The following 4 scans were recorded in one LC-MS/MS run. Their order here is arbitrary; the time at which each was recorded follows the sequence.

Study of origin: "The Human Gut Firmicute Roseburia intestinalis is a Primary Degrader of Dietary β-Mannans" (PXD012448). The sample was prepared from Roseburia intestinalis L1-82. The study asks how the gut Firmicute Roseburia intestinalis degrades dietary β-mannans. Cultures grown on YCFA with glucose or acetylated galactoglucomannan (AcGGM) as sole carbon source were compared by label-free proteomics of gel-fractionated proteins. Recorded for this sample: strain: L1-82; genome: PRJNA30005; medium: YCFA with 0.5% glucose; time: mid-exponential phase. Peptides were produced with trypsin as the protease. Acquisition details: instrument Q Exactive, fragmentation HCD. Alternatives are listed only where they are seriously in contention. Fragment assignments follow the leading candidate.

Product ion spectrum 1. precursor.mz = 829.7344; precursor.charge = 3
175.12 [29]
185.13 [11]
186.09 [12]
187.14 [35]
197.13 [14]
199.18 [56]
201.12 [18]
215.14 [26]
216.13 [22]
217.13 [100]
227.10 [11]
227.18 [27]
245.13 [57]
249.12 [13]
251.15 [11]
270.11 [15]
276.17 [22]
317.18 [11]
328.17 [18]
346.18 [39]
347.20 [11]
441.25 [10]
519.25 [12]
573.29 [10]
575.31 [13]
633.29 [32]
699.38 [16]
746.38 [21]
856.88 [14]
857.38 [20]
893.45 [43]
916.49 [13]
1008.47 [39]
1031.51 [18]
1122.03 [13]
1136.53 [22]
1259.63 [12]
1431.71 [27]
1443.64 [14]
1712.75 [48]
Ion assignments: 175.12 [y1+] | 276.17 [y2+] | 519.25 [y4+] | 633.29 [y5+] | 746.38 [y6+] | 893.45 [y7+] | 1008.47 [y8+] | 1136.53 [y9+] | 1443.64 [y12+] | 1712.75 [y15+] | 856.88 [y15++] | 1122.03 [y20++] | 245.13 [b2+] | 346.18 [b3+] | 328.17 [b3-H2O+] | 441.25 [b4-H2O+] | 217.13 [a2+] | 187.14 [internal TL-CO] | 197.13 [internal TL-H2O] | 215.14 [internal TL] | 216.13 [internal SK] | 249.12 [internal FT] | 270.11 [internal PGD] | 317.18 [internal TSK] | 857.38 [y15++ 13C]
Ranking:
1. PFTLTSKPGDGSYQDFLNNETR [very high, 99%]
Eluted at 36.7 min

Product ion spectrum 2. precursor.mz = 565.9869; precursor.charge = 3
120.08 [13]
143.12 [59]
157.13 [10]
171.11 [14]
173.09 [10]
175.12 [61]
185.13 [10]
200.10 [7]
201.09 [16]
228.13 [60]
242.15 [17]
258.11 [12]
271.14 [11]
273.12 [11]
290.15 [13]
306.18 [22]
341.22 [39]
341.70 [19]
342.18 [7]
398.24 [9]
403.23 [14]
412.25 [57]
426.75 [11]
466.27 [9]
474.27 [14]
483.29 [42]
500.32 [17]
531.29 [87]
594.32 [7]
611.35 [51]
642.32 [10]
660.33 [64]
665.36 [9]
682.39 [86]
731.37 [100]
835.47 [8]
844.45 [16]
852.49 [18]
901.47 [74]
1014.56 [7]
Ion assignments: 175.12 [y1+] | 290.15 [y2+] | 403.23 [y3+] | 474.27 [y4+] | 531.29 [y5+] | 660.33 [y6+] | 731.37 [y7+] | 844.45 [y8+] | 901.47 [y9+] | 1014.56 [y10+] | 171.11 [b1+] | 228.13 [b2+] | 341.22 [b3+] | 412.25 [b4+] | 483.29 [b5+] | 611.35 [b6+] | 682.39 [b7+] | 852.49 [b9+] | 273.12 [y2-NH3+] | 642.32 [y6-H2O+] | 594.32 [b6-NH3+] | 665.36 [b7-NH3+] | 835.47 [b9-NH3+] | 143.12 [a1+] | 157.13 [internal IA-CO] | 173.09 [internal AE-CO] | 185.13 [internal IA] | 200.10 [internal AQ] | 201.09 [internal AE] | 242.15 [internal GIA] | 258.11 [internal AEG] | 271.14 [internal AAQ] | 342.18 [internal AAQA]
Ranking:
1. [Carbamidomethyl]-IGIAAQALGIAEGALDR [high, 85%]
Eluted at 57.9 min

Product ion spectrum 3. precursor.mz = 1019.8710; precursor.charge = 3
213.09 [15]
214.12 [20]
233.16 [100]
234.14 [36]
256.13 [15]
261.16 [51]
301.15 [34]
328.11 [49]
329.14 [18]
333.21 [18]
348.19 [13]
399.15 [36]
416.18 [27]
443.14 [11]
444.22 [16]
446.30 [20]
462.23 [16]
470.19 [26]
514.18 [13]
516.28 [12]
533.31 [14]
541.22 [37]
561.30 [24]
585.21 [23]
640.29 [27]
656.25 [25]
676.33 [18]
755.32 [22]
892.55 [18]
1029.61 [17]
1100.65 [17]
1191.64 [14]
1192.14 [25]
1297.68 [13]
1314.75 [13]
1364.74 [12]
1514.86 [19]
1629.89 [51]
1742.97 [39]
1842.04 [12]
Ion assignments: 234.14 [y2+] | 333.21 [y3+] | 446.30 [y4+] | 892.55 [y8+] | 1029.61 [y9+] | 1100.65 [y10+] | 1314.75 [y12+] | 1514.86 [y14+] | 1629.89 [y15+] | 1742.97 [y16+] | 1842.04 [y17+] | 1191.64 [y23++] | 261.16 [b2+] | 348.19 [b3+] | 462.23 [b4+] | 561.30 [b5+] | 676.33 [b6+] | 444.22 [b4-H2O+] | 233.16 [a2+] | 533.31 [a5+] | 213.09 [internal DP] | 214.12 [internal NV] | 301.15 [internal SNV] | 328.11 [internal DPD] | 329.14 [internal NVD] | 399.15 [internal PDDA] | 416.18 [internal SNVD] | 443.14 [internal DPDD] | 470.19 [internal PDDAA] | 541.22 [internal PDDAAA] | 1192.14 [y23++ 13C]
Ranking:
1. FISNVDPDDAAAVLN[Deamidated]SIDVAHSIFVLVSK [very high, 99%]
Eluted at 70.4 min

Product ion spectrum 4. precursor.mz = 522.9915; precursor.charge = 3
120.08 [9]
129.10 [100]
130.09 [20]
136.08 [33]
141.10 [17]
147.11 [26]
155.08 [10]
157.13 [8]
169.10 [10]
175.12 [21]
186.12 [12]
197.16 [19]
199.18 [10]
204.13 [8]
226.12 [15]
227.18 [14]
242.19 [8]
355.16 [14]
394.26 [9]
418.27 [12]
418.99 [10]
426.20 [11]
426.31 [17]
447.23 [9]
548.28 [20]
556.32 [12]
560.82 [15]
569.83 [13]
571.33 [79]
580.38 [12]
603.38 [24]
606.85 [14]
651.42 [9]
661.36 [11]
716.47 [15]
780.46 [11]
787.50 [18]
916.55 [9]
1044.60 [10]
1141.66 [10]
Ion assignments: 147.11 [y1+] | 418.27 [y4+] | 603.38 [y5+] | 716.47 [y6+] | 787.50 [y7+] | 394.26 [y7++] | 916.55 [y8+] | 1044.60 [y10+] | 1141.66 [y11+] | 571.33 [y11++] | 606.85 [y12++] | 242.19 [b2+] | 426.31 [b4+] | 580.38 [b6+] | 651.42 [b7+] | 780.46 [b8+] | 129.10 [y1-H2O+] | 130.09 [y1-NH3+] | 141.10 [internal AP-CO] | 155.08 [internal PG] | 169.10 [internal AP] | 199.18 [internal LL-CO] | 226.12 [internal APG] | 227.18 [internal LL] | 355.16 [internal PGAE] | 426.20 [internal PGAEA]
Ranking:
1. KLLAPGAEAIK[Carbamidomethyl]ATVK [high, 90%]
Eluted at 19.5 min